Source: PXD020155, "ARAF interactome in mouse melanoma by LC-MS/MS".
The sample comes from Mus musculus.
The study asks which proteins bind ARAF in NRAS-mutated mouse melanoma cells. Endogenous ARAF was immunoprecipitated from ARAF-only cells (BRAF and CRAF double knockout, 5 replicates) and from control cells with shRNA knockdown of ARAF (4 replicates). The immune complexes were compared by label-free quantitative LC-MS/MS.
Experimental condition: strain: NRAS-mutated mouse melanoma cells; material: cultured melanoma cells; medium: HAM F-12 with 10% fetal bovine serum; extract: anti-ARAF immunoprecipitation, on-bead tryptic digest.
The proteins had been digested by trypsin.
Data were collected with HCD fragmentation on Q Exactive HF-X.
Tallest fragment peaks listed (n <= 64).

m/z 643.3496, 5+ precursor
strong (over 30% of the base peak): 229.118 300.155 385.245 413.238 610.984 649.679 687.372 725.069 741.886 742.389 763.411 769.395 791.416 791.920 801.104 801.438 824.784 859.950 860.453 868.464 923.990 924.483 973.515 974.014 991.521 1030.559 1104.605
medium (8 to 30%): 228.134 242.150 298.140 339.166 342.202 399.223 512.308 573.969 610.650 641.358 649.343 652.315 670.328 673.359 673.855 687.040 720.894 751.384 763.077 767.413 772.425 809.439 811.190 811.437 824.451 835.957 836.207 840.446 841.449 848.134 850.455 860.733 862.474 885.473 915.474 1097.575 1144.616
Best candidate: DSLQVQVQGNQIHHLGQLLLEEYRLPGK, possible, 60%; another sequence or form, possible, 40%
Observed mass: 3211.712 Da
Fragment ions:
973.515	y8-H2O
991.521	y8
1104.605	y9
772.425	y20^3+
862.474	y7
298.140	b3-H2O
848.134	y22^3+